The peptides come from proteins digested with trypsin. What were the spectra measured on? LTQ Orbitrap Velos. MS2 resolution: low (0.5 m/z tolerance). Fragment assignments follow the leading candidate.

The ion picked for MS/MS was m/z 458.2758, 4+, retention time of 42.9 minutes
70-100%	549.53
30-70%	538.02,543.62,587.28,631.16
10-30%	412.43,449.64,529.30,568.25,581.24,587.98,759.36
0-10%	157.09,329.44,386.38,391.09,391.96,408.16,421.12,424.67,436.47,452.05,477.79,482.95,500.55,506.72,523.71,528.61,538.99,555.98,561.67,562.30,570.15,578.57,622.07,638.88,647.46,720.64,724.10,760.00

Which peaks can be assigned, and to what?
391.09 = y3 | 538.02 = y9^2 | 391.96 = y10^3 | 631.16 = y11^2 | 724.10 = y12^2 | 759.36 = y13^2 | 506.72 = y13^3 | 570.15 = b5 | 720.64 = b13^2 | 562.30 = b15^3 | 587.28 = y10^2 or y15^3

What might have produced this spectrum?
ALKAWSVARLSQKFPK, 0.99